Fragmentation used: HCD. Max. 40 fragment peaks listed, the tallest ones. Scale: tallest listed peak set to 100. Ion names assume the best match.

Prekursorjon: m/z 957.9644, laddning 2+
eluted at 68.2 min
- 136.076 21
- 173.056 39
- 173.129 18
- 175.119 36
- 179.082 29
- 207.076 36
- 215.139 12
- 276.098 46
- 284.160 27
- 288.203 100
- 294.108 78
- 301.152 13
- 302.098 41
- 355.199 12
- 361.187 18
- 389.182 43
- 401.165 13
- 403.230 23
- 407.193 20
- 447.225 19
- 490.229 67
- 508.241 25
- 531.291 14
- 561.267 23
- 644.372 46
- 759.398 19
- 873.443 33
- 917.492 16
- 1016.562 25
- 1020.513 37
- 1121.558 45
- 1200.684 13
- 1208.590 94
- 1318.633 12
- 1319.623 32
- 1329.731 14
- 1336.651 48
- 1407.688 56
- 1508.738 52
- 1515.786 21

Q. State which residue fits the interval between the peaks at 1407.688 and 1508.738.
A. The match is threonine (T): gap 101.050, residue mass 101.048.

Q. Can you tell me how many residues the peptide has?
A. A total of 16 residues.

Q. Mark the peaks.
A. 175.119 (y1) | 288.203 (y2) | 403.230 (y3) | 531.291 (y4) | 644.372 (y5) | 759.398 (y6) | 873.443 (y7) | 1020.513 (y8) | 1121.558 (y9) | 1208.590 (y10) | 1336.651 (y11) | 1407.688 (y12) | 1508.738 (y13) | 207.076 (b1) | 294.108 (b2) | 407.193 (b3) | 508.241 (b4) | 1318.633 (y11-H2O) | 1319.623 (y11-NH3) | 276.098 (b2-H2O) | 389.182 (b3-H2O) | 490.229 (b4-H2O) | 561.267 (b5-H2O) | 179.082 (a1) | 215.139 (int(IT)) | 301.152 (int(TAQ)) | 136.076 (Y immonium)

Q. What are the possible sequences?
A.
1) [Carbamyl]-YSITAQSTFNDLQDLR (prob. 99%)